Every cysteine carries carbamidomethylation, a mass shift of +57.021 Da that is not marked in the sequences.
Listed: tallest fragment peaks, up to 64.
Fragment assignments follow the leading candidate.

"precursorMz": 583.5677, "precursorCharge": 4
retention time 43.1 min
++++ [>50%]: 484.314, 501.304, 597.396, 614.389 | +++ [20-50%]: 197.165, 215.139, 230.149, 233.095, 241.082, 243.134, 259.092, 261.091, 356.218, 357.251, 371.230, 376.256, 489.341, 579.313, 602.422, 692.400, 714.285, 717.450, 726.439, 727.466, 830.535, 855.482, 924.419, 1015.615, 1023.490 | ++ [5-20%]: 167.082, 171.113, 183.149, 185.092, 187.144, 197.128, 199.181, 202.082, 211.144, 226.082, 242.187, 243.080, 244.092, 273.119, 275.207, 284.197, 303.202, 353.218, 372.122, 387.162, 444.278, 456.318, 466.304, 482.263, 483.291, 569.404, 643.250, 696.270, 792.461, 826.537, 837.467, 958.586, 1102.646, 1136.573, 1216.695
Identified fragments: y2 275.207, y3 376.256, y4 489.341, y5 602.422, y6 717.450, y7 830.535, y8 958.586, y9 1015.615, y10 1102.646, y11 1216.695, b2 242.187, b3 371.230, b4 484.314, b5 597.396, b6 726.439, b7 855.482, b3-H2O 353.218, b4-H2O 466.304, b7-H2O 837.467, a4 456.318, a5 569.404, precursor-NH3++++ 579.313, internal SGQ 273.119, internal LEI 356.218, internal NSGQ 387.162
Call: KLEIIEEMENSGQIDLLTKK
Chance of being right: 99%
Modified residues: none; Monoisotopic mass: 2330.2403 Da; Mass error: +0.6 ppm; Intensity explained: 45%; Bonds covered: 16 of 19; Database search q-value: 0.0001; Source protein: Small ribosomal subunit protein uS2 (rpsB, P56009); Protein positions: 111-130; Observed mass: 2330.242 Da; Residues whose order the peaks leave open: K1-L2, M8-E9

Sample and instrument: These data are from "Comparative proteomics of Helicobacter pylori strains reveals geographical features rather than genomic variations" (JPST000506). Experimental condition: organism: Helicobacter pylori. Proteolysis: trypsin.